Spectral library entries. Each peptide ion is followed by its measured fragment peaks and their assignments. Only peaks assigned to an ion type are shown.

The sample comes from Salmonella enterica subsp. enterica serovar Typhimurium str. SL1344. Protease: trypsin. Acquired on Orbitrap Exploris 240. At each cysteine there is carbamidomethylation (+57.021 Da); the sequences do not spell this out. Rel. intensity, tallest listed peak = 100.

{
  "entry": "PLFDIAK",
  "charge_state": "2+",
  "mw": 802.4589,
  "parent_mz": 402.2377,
  "masses": [120.08, 129.10, 130.09, 147.11, 183.15, 211.14, 218.15, 331.23, 376.19, 473.24, 593.33, 706.41],
  "heights": [36, 45, 27, 51, 100, 47, 48, 36, 61, 44, 81, 91],
  "ion": ["imm. F", "y1-H2O", "y1-NH3", "y1", "a2", "b2", "y2", "y3", "LFD internal", "b4", "y5", "y6"]
}
Probability correct: 0.98

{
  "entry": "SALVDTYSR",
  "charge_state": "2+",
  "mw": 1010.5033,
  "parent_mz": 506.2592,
  "masses": [131.08, 136.08, 159.08, 175.12, 185.17, 213.16, 215.10, 272.16, 526.26, 641.29, 740.36, 853.44],
  "heights": [22, 6, 24, 10, 11, 5, 5, 22, 35, 100, 87, 35],
  "ion": ["a2", "imm. Y", "b2", "y1", "LV-CO internal", "LV internal", "VD internal", "b3", "y4", "y5", "y6", "y7"]
}
Probability correct: 0.99